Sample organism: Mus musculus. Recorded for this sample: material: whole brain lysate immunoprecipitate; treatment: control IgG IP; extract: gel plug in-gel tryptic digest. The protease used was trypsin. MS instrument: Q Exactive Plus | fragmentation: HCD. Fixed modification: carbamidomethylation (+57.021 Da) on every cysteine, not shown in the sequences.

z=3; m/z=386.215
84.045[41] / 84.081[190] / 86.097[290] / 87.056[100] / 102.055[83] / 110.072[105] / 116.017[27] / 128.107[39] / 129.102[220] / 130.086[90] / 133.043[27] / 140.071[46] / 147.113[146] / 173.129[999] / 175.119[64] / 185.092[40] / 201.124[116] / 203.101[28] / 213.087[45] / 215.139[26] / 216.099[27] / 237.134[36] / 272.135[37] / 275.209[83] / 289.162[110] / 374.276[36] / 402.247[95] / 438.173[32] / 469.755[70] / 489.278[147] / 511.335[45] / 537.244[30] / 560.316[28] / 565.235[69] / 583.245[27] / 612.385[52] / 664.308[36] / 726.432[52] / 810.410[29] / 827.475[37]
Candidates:
* SLETNTHVKK (secure)
Formula: C49H85N15O17
Calculated monoisotopic mass: 1155.6248 Da
Matched intensity: 74%
Bond coverage: 8 of 9
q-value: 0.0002
Protein's organism: Mus musculus
Precursor neutral mass: 1155.623 Da
Residues whose order the peaks leave open: S1-L2
Fragment matches: y1 147.113; y2 275.209; y3 374.276; y4 511.335; y5 612.385; y6 726.432; y7 827.475; b2 201.124; y1-H2O 129.102; y1-NH3 130.086; y8-H2O 2+ 469.755; a2 173.129; int(TN) 216.099; int(HV) 237.134; immonium E-H2O 84.045; immonium K-NH3 84.081; immonium L/I 86.097; immonium N 87.056; immonium E 102.055; immonium H 110.072